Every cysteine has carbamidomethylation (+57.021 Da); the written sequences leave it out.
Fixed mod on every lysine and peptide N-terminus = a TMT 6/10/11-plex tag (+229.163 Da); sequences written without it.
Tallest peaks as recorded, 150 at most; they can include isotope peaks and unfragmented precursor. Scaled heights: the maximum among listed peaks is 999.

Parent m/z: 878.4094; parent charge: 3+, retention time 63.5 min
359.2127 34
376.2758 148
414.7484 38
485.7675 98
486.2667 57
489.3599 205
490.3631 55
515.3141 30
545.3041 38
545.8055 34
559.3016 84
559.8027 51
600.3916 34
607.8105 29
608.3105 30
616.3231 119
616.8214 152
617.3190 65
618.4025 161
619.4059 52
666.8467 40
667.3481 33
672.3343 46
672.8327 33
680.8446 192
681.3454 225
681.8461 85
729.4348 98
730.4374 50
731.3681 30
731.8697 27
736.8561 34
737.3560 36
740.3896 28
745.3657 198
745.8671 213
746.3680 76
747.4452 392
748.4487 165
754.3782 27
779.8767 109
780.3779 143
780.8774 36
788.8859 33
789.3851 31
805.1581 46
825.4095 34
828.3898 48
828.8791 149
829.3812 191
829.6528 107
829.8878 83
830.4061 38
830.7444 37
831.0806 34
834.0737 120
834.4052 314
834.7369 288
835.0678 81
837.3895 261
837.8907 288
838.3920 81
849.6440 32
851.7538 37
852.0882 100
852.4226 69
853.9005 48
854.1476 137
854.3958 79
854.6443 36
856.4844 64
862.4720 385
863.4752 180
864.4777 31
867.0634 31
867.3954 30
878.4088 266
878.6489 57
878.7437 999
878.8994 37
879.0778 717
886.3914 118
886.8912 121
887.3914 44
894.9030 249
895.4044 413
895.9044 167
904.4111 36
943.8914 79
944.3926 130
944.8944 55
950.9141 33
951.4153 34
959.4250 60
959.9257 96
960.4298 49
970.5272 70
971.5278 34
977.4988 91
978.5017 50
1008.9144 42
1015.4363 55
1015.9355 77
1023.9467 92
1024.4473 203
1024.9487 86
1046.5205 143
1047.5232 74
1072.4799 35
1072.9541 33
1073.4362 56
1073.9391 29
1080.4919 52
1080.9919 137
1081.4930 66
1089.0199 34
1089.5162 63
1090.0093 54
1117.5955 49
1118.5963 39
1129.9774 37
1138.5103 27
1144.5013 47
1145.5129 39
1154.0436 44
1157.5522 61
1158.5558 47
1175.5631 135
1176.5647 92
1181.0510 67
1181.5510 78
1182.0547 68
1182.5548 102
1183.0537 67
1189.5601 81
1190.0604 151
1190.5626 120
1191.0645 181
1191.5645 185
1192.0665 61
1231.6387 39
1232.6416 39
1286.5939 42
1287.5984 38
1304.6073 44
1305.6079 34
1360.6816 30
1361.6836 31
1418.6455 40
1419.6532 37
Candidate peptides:
1. ERQNVNFNEES(ph)DDEELK (0.99)
Modifications: phosphorylation on S11 | Cleavages seen: 14 of 16 | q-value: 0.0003 | From protein: Vacuolar-sorting protein SNF7, putative (PF3D7_1243500, A0A144A0N0) | Residues: 203-219 | Taxon: Plasmodium falciparum | Stretches of unproven order: Q3-V5
Annotated peaks: 359.2127 (b1) | 376.2758 (y1) | 485.7675 (b6²⁺) | 486.2667 (b6²⁺+i) | 489.3599 (y2) | 490.3631 (y2+i) | 515.3141 (b2) | 559.3016 (b7²⁺) | 559.8027 (b7²⁺+i) | 600.3916 (y3-H2O) | 607.8105 (b8-NH3²⁺) | 608.3105 (b8-NH3²⁺+i) | 616.3231 (b8²⁺) | 616.8214 (b8²⁺+i) | 617.3190 (b8²⁺+2i) | 618.4025 (y3) | 619.4059 (y3+i) | 672.3343 (b9-NH3²⁺) | 672.8327 (b9-NH3²⁺+i) | 680.8446 (b9²⁺) | 681.3454 (b9²⁺+i) | 681.8461 (b9²⁺+2i) | 729.4348 (y4-H2O) | 730.4374 (y4-H2O+i) | 736.8561 (b10-NH3²⁺) | 737.3560 (b10-NH3²⁺+i) | 740.3896 (b4-NH3) | 745.3657 (b10²⁺) | 745.8671 (b10²⁺+i) | 746.3680 (b10²⁺+2i) | 747.4452 (y4) | 748.4487 (y4+i) | 779.8767 (b11-H3PO4²⁺) | 780.3779 (b11-H3PO4²⁺+i) | 780.8774 (b11-H3PO4²⁺+2i) | 837.3895 (b12-H3PO4²⁺) | 837.8907 (b12-H3PO4²⁺+i) | 838.3920 (b12-H3PO4²⁺+2i) | 856.4844 (b5) | 862.4720 (y5) | 863.4752 (y5+i) | 864.4777 (y5+2i) | 878.4088 (precursor³⁺) | 894.9030 (b13-H3PO4²⁺) | 895.4044 (b13-H3PO4²⁺+i) | 895.9044 (b13-H3PO4²⁺+2i) | 943.8914 (b13²⁺) | 944.3926 (b13²⁺+i) | 944.8944 (b13²⁺+2i) | 959.4250 (b14-H3PO4²⁺) | 959.9257 (b14-H3PO4²⁺+i) | 960.4298 (b14-H3PO4²⁺+2i) | 970.5272 (b6) | 971.5278 (b6+i) | 977.4988 (y6) | 978.5017 (y6+i) | 1023.9467 (b15-H3PO4²⁺) | 1024.4473 (b15-H3PO4²⁺+i) | 1024.9487 (b15-H3PO4²⁺+2i) | 1046.5205 (y7-H3PO4) | 1047.5232 (y7-H3PO4+i) | 1080.4919 (b16-H3PO4²⁺) | 1089.0199 (y16-H3PO4²⁺) | 1089.5162 (y16-H3PO4²⁺+i) | 1090.0093 (y16-H3PO4²⁺+2i) | 1117.5955 (b7) | 1118.5963 (b7+i) | 1144.5013 (y7) | 1145.5129 (y7+i) | 1175.5631 (y8-H3PO4) | 1176.5647 (y8-H3PO4+i) | 1231.6387 (b8) | 1232.6416 (b8+i) | 1304.6073 (y9-H3PO4) | 1305.6079 (y9-H3PO4+i) | 1360.6816 (b9) | 1361.6836 (b9+i) | 1418.6455 (y10-H3PO4) | 1419.6532 (y10-H3PO4+i)

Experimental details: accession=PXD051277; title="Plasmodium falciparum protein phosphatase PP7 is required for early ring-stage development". Origin (species): Plasmodium falciparum 3D7. Conditions of this sample: strain: 3D7 DiCre PP7-HA:loxP; material: schizonts (saponin-lysed parasite pellet); medium: RPMI 1640 with Albumax II in human erythrocytes; extract: SMOAC phosphopeptide enrichment, basic reversed-phase fractionation; tmt channels: vehicle (DMSO) vs rapamycin-induced PP7 disruption, 5 each; fraction: fraction 4. Protein digestion was performed with trypsin. Note that the data were acquired on Orbitrap Eclipse with CID fragmentation.